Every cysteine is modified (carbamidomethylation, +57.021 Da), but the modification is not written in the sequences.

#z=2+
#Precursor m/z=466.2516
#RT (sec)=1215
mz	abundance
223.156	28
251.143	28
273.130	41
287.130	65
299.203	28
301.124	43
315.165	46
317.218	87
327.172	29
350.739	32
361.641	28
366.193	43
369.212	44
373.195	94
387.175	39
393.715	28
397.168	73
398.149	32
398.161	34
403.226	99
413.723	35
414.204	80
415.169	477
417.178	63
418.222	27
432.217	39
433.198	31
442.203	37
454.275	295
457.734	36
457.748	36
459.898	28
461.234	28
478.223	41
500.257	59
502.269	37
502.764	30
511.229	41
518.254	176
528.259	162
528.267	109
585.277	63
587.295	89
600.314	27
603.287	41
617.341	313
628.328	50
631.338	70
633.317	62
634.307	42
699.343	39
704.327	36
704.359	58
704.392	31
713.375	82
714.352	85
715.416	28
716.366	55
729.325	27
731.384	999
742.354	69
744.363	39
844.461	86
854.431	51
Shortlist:
1. SINYHIGK: 50%
2. SLNYHIGK: 50%
The sequence fits with Ile and with Leu.
Peaks accounted for for the first candidate: {"b3": 315.165, "y3": 317.218, "y6^2": 366.193, "internal NYH": 415.169, "y4": 454.275, "precursor-NH3^2": 457.734, "b4": 478.223, "y5-NH3": 600.314, "y5": 617.341, "y6-NH3": 714.352, "y6": 731.384, "y7": 844.461}

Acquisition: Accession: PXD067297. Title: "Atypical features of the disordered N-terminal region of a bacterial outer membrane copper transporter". The sample was prepared from Caulobacter vibrioides NA1000. Periplasmic/OM extraction with Zwittergent, FASP digestion with trypsin or trypsin/Glu-C, nanoElute C18 column, timsTOF Pro PASEF, Mascot search. Conditions of this sample: strain: NA1000; medium: PYE. Digestion of the proteins employed trypsin. The peptides were measured on timsTOF Pro.